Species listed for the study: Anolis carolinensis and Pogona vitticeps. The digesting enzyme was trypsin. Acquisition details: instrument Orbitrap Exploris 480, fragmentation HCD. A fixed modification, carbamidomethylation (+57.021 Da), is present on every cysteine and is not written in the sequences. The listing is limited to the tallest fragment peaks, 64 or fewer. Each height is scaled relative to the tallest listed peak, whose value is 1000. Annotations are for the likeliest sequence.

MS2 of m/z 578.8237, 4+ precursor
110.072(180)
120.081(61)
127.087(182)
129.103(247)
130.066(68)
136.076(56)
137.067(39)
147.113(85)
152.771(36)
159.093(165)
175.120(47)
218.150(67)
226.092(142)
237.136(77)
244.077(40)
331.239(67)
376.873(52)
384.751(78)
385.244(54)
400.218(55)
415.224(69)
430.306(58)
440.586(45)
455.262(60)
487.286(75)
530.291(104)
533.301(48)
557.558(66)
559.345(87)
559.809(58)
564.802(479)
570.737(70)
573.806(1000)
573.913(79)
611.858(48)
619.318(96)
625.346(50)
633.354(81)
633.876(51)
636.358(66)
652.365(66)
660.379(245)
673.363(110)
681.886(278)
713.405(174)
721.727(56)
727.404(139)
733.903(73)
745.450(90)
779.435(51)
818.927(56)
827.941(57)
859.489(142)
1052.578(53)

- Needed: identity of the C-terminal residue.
  Lysine (K).

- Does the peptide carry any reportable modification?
  No, none to report.

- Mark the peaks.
  * 147.113 = y1
* 218.150 = y2
* 331.239 = y3
* 430.306 = y4
* 559.345 = y5
* 745.450 = y7
* 859.489 = y8
* 530.291 = b9^2
* 573.806 = b10^2
* 415.224 = b11^3
* 727.404 = b13^2
* 827.941 = b15^2
* 129.103 = y1-H2O
* 127.087 = b2-NH3^2
* 564.802 = b10-H2O^2
* 818.927 = b15-H2O^2
* 136.076 = imm. Y

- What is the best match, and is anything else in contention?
  IRAENRYGVSPPLNSVEVIAK 99%

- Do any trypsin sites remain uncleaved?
  Missed cleavage count: 2; located after R2 and R6.

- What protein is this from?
  Titin (TTN, A0ABM5EUM0, Pogona vitticeps), residues 29804 to 29824.

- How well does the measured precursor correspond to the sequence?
  Theory gives m/z 578.8235; the error is then +0.4 ppm.